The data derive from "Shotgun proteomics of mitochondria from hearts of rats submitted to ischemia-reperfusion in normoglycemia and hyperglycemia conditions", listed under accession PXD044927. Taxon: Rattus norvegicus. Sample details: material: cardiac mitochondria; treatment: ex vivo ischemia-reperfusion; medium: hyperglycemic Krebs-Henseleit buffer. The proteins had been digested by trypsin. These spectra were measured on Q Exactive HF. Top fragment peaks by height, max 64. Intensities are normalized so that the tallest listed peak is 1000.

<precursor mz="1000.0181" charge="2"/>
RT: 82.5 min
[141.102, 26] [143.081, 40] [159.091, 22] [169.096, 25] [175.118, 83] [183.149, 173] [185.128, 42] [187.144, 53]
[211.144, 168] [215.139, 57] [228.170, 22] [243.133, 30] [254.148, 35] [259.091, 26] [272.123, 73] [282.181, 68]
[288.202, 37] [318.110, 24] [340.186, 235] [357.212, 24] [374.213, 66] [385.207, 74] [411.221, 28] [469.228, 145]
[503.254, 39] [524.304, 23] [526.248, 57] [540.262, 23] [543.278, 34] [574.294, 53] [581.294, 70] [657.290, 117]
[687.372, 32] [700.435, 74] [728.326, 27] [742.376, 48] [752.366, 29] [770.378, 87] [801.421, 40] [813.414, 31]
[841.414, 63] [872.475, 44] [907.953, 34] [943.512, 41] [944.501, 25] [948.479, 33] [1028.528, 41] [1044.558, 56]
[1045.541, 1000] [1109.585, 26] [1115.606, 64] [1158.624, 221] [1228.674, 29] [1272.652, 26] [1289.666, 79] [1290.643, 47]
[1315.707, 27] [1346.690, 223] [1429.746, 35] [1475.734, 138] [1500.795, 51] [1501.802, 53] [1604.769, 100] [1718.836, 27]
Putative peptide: IAPLEEGMLPFNLAEAQR
How sure: secure
Modified residues: none
Chemical formula: C89H143N23O27S
Explained intensity: 73%
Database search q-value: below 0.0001
Peak identities: 141.102 is int. AP-CO, 169.096 is int. AP, 175.118 is y1, 183.149 is int. PL-CO, 185.128 is b2, 211.144 is int. PL, 215.139 is int. LE-CO, 243.133 is int. LE, 259.091 is int. EE, 282.181 is b3, 318.110 is int. EGM, 340.186 is int. PLE, 374.213 is y3, 411.221 is int. APLE, 469.228 is int. PLEE, 503.254 is y4, 524.304 is b5, 526.248 is int. PLEEG, 574.294 is y5, 657.290 is int. PLEEGM, 687.372 is y6, 801.421 is y7, 813.414 is a8, 841.414 is b8, 907.953 is y16^2, 948.479 is y8, 1028.528 is y9-NH3, 1045.541 is y9, 1158.624 is y10, 1272.652 is y11-NH3, 1289.666 is y11, 1346.690 is y12, 1475.734 is y13, 1604.769 is y14
Likely co-fragmented peptide: AAELIANSLATAGDGLIELR [z=2] - 143.081 is b2, 272.123 is b3, 288.202 is y2, 385.207 is b4, 700.435 is y6, 872.475 is y8, 943.512 is y9, 1115.606 is y11, 1500.795 is y15